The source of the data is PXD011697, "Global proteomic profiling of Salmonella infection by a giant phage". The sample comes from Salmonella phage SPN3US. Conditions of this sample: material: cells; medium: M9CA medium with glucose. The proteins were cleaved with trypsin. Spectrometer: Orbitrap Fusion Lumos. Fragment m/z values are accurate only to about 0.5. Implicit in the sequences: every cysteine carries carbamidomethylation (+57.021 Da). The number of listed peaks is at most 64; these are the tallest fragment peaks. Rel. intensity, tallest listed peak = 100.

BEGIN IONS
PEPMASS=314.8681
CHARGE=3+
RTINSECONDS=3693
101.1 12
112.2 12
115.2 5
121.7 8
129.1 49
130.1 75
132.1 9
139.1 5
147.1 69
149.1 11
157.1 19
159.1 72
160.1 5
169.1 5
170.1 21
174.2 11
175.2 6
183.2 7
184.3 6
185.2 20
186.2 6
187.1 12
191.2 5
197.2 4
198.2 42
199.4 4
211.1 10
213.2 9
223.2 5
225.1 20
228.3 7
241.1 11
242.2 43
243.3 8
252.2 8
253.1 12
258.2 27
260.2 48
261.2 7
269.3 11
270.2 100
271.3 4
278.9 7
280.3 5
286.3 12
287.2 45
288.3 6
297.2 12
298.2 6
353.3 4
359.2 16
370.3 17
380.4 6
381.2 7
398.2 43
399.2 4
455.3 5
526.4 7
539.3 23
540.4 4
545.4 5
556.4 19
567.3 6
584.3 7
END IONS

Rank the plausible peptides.
  RLQWVLK, probability 0.98

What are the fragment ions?
270.2 → b(2)
159.1 → Imm-W
147.1 → y(1)
129.1 → a(1) or y(1)-H2O
260.2 → y(2)
242.2 → a(2) or y(2)-H2O
398.2 → b(3)
370.3 → a(3)
359.2 → y(3)
252.2 → b(2)-H2O
584.3 → b(4)
381.2 → b(3)-NH3
545.4 → y(4)
399.2 → b(3) isotope

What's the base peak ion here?
Ion: b(2). m/z: 270.2. Corresponds to the first 2 residues (RL), charge 1+.

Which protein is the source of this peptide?
Putative major capsid protein (SPN3US_0075, G5DEG8), residues 652 to 658.

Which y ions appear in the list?
y1, y2, y3 and y4.

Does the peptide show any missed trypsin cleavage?
n = 1; after R1.